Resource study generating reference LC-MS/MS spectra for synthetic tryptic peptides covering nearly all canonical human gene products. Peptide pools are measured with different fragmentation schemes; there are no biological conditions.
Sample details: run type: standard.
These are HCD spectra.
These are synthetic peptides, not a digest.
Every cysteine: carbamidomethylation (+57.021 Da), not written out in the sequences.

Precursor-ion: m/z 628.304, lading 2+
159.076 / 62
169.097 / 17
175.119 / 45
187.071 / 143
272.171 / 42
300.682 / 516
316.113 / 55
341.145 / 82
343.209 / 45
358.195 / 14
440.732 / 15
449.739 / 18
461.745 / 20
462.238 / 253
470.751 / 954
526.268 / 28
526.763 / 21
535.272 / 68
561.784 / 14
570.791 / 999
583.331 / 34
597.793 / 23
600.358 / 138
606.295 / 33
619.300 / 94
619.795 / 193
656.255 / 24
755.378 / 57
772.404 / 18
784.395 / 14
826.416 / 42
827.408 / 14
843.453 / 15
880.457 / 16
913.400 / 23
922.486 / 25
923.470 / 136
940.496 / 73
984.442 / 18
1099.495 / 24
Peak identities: y1+ +R = 175.119, y2+ +P = 272.171, y3+ +A = 343.209, y5+ +TR = 600.358, y6++ +D = 358.195, y7+ +G = 772.404, y9+ +PA = 940.496, y9++ = 470.751, y10++ +E = 535.272, y11++ +A = 570.791, b2+ +DA = 187.071, b3+ +E = 316.113, b7+ = 656.255, b9+ +TR = 913.400, b10+ +A = 984.442, y5-NH3+ = 583.331, y7-NH3+ = 755.378, y8-NH3+ = 826.416, y9-H2O+ = 922.486, y9-NH3+ = 923.470, y9-H2O++ = 461.745, y9-NH3++ = 462.238, y10-H2O++ = 526.268, y10-NH3++ = 526.763, y11-H2O++ = 561.784, a2+ = 159.076, parent-H2O++ = 619.300, parent-NH3++ = 619.795, int. PA = 169.097, int. PAGD = 341.145
Leading candidate: DAEPAGDTRAPR 0.99
Mods: none | Chemical formula: C50H82N18O20 | Matched intensity: 84% | Bonds covered: 9 of 11 | Order taken from the database: P4-A5, T8-R9